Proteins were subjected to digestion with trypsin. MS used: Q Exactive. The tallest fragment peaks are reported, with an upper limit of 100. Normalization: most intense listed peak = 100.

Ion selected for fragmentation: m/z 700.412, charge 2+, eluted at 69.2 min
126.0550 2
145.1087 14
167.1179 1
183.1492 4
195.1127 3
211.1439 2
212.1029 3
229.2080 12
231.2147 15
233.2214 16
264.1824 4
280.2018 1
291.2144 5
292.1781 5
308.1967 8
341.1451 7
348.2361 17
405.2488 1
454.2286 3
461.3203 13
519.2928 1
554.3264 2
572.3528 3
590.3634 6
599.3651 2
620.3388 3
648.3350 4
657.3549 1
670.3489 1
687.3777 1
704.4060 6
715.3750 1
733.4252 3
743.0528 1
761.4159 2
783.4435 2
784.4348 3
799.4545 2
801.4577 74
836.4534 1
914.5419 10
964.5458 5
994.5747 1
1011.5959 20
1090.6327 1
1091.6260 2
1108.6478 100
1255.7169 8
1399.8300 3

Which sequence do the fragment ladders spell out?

Taking the precursor at m/z 700.412 with its charge of 2+, we get a neutral mass of 1398.809 Da.

y ions read from the C-terminal end; the starting point is water plus a proton (19.018):
y1 291.2144: +272.1966 = K(+144.10)
y2 348.2361: +57.0217 = G
y3 461.3203: +113.0842 = L/I
y4 590.3634: +129.0431 = E
y5 704.4060: +114.0426 = N
y6 801.4577: +97.0517 = P
y7 914.5419: +113.0842 = L/I
y8 1011.5959: +97.0540 = P
y9 1108.6478: +97.0519 = P
Spacing between the final y ion and MH+: 291.17 = F with the terminal +144.10

The b series goes from the N-terminus, and its starting value is a proton (1.007):
b1 292.1781: +291.1708 = F with the terminal +144.10
b(n) 599.3651: +307.1870 = an unassigned stretch

(itraq4)-FPPLPNELGK(itraq4) matches; calculated mass 1398.811 Da. These steps cannot tell L from I.

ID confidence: firm
Fragment ions: 291.2144 = y1, 348.2361 = y2, 461.3203 = y3, 590.3634 = y4, 704.4060 = y5, 801.4577 = y6, 914.5419 = y7, 1011.5959 = y8, 1108.6478 = y9, 292.1781 = b1, 599.3651 = b4, 572.3528 = y4-H2O, 687.3777 = y5-NH3, 783.4435 = y6-H2O, 784.4348 = y6-NH3, 994.5747 = y8-NH3, 1090.6327 = y9-H2O, 1091.6260 = y9-NH3, 264.1824 = a1, 167.1179 = int PP-CO, 183.1492 = int PL-CO, 195.1127 = int PP, 211.1439 = int PL, 212.1029 = int PN, 308.1967 = int PPL, 341.1451 = int PNE, 405.2488 = int PPLP, 454.2286 = int LPNE, 519.2928 = int PPLPN, 648.3350 = int PPLPNE, 145.1087 = cleaved tag